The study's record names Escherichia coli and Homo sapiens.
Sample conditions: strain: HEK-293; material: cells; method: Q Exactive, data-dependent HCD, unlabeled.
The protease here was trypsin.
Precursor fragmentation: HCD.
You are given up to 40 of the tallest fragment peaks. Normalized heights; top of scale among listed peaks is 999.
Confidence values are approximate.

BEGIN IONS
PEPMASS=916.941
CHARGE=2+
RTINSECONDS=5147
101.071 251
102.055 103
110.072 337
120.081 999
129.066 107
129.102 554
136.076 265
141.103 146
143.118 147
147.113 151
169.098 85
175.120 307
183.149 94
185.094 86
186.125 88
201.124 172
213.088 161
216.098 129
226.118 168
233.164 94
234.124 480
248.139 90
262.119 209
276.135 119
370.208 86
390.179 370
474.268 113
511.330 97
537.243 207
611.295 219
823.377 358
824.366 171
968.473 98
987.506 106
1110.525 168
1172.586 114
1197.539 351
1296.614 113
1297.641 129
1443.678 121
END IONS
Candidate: (+57.02)-GFQFVSSSLPDIC(+57.02)YR (confidence 0.70)
Neutral mass: 1831.867 Da
Identified fragments: imm(F) 120.08, a2 234.12, b3 390.18, y6 823.38, y10 1197.54, y1 175.12, imm(Y) 136.08, imm(Q) 101.07, y4 611.30, b2 262.12, b4 537.24, int(SL) 201.12, y9 1110.53, int(PD) 213.09, y12 1443.68, int(FQ) 276.14, y11 1296.61, int(FQ-CO) 248.14, int(PD-CO) 185.09